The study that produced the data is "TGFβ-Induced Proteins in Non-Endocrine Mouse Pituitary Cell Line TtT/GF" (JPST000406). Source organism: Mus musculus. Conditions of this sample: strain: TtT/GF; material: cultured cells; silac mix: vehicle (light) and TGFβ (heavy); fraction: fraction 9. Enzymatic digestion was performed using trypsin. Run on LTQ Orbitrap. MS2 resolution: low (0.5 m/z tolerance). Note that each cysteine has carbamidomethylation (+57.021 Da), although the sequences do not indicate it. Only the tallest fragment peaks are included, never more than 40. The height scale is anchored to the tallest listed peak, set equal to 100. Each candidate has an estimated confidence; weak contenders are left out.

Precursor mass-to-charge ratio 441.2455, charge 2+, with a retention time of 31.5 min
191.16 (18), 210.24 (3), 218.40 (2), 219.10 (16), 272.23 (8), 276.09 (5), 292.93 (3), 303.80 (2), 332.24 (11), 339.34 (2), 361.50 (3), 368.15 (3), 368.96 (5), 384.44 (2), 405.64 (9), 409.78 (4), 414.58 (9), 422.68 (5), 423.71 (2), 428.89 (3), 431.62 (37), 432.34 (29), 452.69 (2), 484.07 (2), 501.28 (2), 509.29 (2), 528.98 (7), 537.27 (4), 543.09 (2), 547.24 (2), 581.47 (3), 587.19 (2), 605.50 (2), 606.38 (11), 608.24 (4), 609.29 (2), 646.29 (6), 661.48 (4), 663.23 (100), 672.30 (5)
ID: AFGPGIEGK[+6.0201]
Reliability: 99%
Mods: a heavy SILAC label on K9
Calculated mass: 880.4750 Da
Mass error: +1.6 ppm
Bonds covered: 5 of 8
Residues whose order the peaks leave open: G5-E7, G8-K9
Identified fragments: 663.23: y7; 432.34: precursor-H2O++; 191.16: a2; 219.10: b2; 332.24: y7++; 606.38: y6; 405.64: y8++; 646.29: y7-NH3; 672.30: b7; 276.09: b3; 210.24: y2; 509.29: y5